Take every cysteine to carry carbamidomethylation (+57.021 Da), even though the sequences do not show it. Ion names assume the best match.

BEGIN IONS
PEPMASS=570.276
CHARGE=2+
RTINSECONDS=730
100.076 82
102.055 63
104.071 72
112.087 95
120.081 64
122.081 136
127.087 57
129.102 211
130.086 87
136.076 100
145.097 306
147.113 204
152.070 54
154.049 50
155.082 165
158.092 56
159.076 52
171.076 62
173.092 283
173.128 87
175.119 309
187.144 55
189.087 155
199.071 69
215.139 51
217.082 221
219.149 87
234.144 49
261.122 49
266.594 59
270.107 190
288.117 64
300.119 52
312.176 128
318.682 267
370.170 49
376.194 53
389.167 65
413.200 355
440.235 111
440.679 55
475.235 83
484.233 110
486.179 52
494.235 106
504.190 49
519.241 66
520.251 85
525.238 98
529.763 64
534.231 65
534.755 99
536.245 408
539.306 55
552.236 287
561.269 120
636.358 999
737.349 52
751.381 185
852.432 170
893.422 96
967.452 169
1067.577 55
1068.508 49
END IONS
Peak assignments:
mz,ion
112.087,imm R-NH3
145.097,a2+
155.082,b2-H2O+
158.092,y1-NH3+
173.092,b2+
175.119,y1+
189.087,int. TD-CO
199.071,int. TD-H2O
217.082,int. TD
270.107,b3-H2O+
288.117,b3+
312.176,y2+
318.682,y5++
376.194,y6++
389.167,b4+
413.200,int. TDPV
440.235,y3+
475.235,y8-H2O++
484.233,y8++
486.179,b5-H2O+
504.190,b5+
534.755,y9++
539.306,y4+
561.269,prec-H2O++
636.358,y5+
751.381,y6+
852.432,y7+
967.452,y8+
1068.508,y9+
Suggested sequence: ATDTDPVQHR
Est. probability: 0.99
Runners-up: none found
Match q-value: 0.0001 | Order not shown by the fragments: none

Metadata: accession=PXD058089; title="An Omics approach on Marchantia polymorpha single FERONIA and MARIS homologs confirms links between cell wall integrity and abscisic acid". Sample origin: Marchantia polymorpha. The sample: run type: fraction series; material: thallus with rhizoids; pooled conditions: Tak-1, Tak-2, Mpfer-1, Mpmri-1; extract: strong cation exchange fractionation; fraction: SCX fraction 6. For digestion, trypsin was used. Tandem mass spectra were obtained on Q Exactive Plus by means of HCD fragmentation.